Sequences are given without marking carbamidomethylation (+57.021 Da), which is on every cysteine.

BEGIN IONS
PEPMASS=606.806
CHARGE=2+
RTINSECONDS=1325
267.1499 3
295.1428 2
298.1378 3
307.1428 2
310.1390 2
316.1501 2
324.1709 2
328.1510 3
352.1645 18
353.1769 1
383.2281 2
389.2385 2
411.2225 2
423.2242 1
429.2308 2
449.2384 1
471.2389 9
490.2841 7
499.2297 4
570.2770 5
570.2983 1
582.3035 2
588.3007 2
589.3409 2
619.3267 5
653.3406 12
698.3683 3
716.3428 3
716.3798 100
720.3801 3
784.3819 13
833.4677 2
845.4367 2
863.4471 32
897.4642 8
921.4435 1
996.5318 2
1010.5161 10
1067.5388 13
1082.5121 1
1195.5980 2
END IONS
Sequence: ESVLMAM(+15.99)IFR (confidence 99%)
Mods: oxidation on M7
Molecular formula: C53H89N13O15S2
Matched intensity: 19%
Bond coverage: 5 of 9
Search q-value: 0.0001
Measured neutral mass: 1211.597 Da
Stretches of unproven order: E1-S2, M7-R10
Matched peaks: 298.1378: b(3)-H2O+; 316.1501: b(3)+; 411.2225: b(4)-H2O+; 429.2308: b(4)+; 449.2384: y(7)++; 582.3035: y(4)+; 589.3409: y(5)-CH4SO+; 653.3406: y(5)+; 720.3801: y(6)-CH4SO+; 784.3819: y(6)+; 833.4677: y(7)-CH4SO+; 897.4642: y(7)+; 996.5318: y(8)+
Apparently also in the isolation window: FGFFPETLEK (2+), giving 352.1645: b(3)+; 389.2385: y(3)+; 490.2841: y(4)+; 499.2297: b(4)+; 619.3267: y(5)+; 716.3798: y(6)+; 863.4471: y(7)+; 1010.5161: y(8)+; 1067.5388: y(9)+

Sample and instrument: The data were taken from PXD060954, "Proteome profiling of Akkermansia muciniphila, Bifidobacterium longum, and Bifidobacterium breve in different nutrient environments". The sample under study is from Akkermansia muciniphila ATCC BAA-835. Sample details: strain: ATCC BAA-835; treatment: monoculture; medium: BHI base medium; material: cell pellet; time: 24 h. Digest: trypsin. The mass spectrometer was timsTOF Pro.